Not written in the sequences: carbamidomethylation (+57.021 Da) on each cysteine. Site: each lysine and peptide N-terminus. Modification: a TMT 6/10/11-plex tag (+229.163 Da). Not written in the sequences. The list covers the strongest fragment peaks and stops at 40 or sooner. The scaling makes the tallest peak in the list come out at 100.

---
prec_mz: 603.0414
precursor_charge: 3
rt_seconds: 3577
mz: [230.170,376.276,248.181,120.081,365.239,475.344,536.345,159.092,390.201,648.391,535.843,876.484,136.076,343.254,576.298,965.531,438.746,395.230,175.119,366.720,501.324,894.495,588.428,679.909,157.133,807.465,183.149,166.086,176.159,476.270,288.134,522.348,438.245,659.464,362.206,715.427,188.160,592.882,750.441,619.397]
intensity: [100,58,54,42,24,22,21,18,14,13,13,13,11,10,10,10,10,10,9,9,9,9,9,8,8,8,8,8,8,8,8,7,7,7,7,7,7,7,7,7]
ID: ALSFTGSALAALVK
Match confidence: strong
Precursor error: +0.2 ppm | Bonds covered: 6 of 13 | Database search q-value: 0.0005 | Organism: Rattus norvegicus | Measured neutral mass: 1806.102 Da
Peak annotations: 376.28: y_1+; 475.34: y_2+; 588.43: y_3+; 659.46: y_4+; 501.32: b_3+; 648.39: b_4+; 120.08: imm(F); 230.17: cleaved tag

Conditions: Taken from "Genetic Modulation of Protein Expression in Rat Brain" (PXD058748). The sample comes from Rattus norvegicus. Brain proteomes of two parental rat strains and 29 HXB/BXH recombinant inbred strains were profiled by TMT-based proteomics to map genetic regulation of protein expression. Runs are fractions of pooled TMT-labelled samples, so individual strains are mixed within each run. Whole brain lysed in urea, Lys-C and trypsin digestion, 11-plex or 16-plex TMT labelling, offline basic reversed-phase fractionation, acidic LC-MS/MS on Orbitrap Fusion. Protease used: trypsin. Instrument: Orbitrap Fusion, HCD.